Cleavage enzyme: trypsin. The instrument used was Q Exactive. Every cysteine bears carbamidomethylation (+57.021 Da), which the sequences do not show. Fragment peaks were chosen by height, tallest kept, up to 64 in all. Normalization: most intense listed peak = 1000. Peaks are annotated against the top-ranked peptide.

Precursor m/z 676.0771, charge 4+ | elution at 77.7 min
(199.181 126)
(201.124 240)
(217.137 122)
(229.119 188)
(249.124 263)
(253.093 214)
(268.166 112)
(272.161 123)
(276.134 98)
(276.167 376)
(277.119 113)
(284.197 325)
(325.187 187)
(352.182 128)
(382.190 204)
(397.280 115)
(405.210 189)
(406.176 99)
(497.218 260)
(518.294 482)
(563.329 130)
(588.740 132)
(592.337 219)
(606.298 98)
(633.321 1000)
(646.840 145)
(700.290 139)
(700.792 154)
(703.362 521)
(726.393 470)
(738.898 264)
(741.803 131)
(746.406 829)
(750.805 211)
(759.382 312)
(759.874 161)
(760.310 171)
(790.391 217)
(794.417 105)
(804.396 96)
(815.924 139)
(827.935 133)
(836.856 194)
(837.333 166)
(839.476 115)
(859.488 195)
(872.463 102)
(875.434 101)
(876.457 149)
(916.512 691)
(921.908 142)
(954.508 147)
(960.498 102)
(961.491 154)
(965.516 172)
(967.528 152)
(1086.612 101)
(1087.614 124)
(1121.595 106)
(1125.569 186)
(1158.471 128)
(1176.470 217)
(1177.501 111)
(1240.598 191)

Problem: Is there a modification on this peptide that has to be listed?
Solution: The answer is no.

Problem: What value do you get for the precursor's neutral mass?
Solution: With 1.00728 as the proton mass, (m/z − 1.00728) × 4 = 2700.279 Da.

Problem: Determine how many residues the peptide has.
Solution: Residues: 26.

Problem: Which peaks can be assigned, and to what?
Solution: 276.167 y2 +TR, 405.210 y3 +E, 518.294 y4 +I, 633.321 y5 +D, 746.406 y6 +L, 859.488 y7 +L, 916.512 y8 +G, 1086.612 y10 +GL, 592.337 y11++ +P, 961.491 y19++, 382.190 b3 +MIH, 497.218 b4 +D, 1176.470 b11, 588.740 b11++, 836.856 b17++, 921.908 b19++ +LG, 1158.471 b11-H2O, 700.290 b14-H2O++, 750.805 b15-H2O++, 217.137 a2, 201.124 int LD-CO, 229.119 int LD, 253.093 int HD, 268.166 int PGL, 284.197 int LGL, 325.187 int PGLG, 397.280 int LGLL, 700.792 b14-H2O++ isotope, 1087.614 y10 isotope

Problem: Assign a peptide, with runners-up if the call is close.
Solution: MIHDPEGHDGSPGSTPGLGLLDIETR, 99%

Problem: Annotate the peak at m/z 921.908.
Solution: m/z 921.908 is identified as b19++, representing the first 19 residues (MIHDPEGHDGSPGSTPGLG), charge 2+.